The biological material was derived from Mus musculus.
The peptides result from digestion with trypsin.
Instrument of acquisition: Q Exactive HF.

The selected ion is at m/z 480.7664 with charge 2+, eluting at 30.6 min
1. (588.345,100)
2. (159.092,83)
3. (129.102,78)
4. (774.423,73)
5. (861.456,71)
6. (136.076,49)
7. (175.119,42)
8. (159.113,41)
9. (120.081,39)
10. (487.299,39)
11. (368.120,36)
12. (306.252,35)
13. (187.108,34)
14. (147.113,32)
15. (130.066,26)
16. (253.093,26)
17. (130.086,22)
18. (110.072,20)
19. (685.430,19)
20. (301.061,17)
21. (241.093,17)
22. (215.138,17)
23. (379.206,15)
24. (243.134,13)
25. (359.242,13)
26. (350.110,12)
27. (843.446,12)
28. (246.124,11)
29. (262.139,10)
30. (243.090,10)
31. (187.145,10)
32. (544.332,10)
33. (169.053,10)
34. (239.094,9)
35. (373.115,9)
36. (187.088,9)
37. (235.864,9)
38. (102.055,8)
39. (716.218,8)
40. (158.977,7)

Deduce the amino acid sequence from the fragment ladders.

The precursor has m/z 480.7664 and charge 2+, which gives a neutral mass of 959.518 Da.

y ions, from the C-terminus, starting at water plus a proton (19.018):
y1 175.119: +156.101 = R
y3 359.242: +184.123 = a gap consistent with A + L/I
y4 487.299: +128.057 = Q
y5 588.345: +101.046 = T
y6 774.423: +186.078 = W
y7 861.456: +87.033 = S
Subtracting the last y ion from MH+: 99.07 = V

So far the sequence reads VSWTQ<184.123>R, with masses in place of the unread parts.

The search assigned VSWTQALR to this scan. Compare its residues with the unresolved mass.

Gap 184.123 -> AL (184.121)
Peptide mass: 959.519 Da (calculated).

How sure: secure
Matched peaks: 159.09 (W immonium); 159.11 (a2); 175.12 (y1); 187.11 (b2); 359.24 (y3); 379.21 (y6-NH3(2+)); 487.30 (y4); 588.35 (y5); 774.42 (y6); 843.45 (y7-H2O); 861.46 (y7)